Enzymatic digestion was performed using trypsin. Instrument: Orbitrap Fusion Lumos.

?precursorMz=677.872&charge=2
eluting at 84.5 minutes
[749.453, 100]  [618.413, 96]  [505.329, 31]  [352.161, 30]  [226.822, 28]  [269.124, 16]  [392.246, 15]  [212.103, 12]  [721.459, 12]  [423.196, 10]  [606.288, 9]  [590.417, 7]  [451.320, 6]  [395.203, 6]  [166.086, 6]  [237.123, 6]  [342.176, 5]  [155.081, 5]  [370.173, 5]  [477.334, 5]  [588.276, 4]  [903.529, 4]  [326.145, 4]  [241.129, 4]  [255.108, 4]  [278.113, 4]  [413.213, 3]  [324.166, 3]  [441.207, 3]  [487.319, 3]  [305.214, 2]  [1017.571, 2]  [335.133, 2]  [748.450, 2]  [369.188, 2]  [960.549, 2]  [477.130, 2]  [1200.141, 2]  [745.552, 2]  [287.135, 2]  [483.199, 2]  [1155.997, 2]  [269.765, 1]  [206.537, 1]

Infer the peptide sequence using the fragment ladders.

Taking the precursor at m/z 677.872 with its charge of 2+, we get a neutral mass of 1353.729 Da.

y series, read from the C-terminus, starting from water plus a proton (19.018):
y1 166.086: +147.068 = F
y2 237.123: +71.037 = A
y? 606.288: +369.165 = an open gap
Between the last y ion and the whole peptide (MH+): 748.45 = an open gap

b fragments, read from the N-terminus, starting with one proton (1.007):
b1 392.246: +391.239 = S with the terminal +304.21
b2 505.329: +113.083 = L/I
b3 618.413: +113.084 = L/I
b4 749.453: +131.040 = M
b6 903.529: +154.076 = a gap that fits G + P (order open)
b7 960.549: +57.020 = G
b8 1017.571: +57.022 = G
The last b ion falls 319.16 short of MH+ minus water, which corresponds to a gap that fits R + Y (order open)

Joining the ladders at b 1017.571 and y 237.123: 101.05 = T

So far the sequence reads [TMTpro]-SLLM<gap 154.076>GGTAF, with masses in place of the unread parts. I and L are not distinguished.

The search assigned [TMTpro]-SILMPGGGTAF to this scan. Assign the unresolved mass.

Gap 154.076 -> PG (154.074)
Whole peptide: calculated 1353.729 Da, measured 1353.729.

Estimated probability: 0.99
Peaks accounted for:
  166.086 y1
  237.123 y2
  606.288 y7
  392.246 b1
  505.329 b2
  618.413 b3
  749.453 b4
  903.529 b6
  960.549 b7
  1017.571 b8
  588.276 y7-H2O
  487.319 b2-H2O
  477.334 a2
  590.417 a3
  721.459 a4
  155.081 internal PG
  212.103 internal PGG
  269.124 internal PGGG
  287.135 internal GGTA
  370.173 internal PGGGT
  441.207 internal PGGGTA
  305.214 tag ion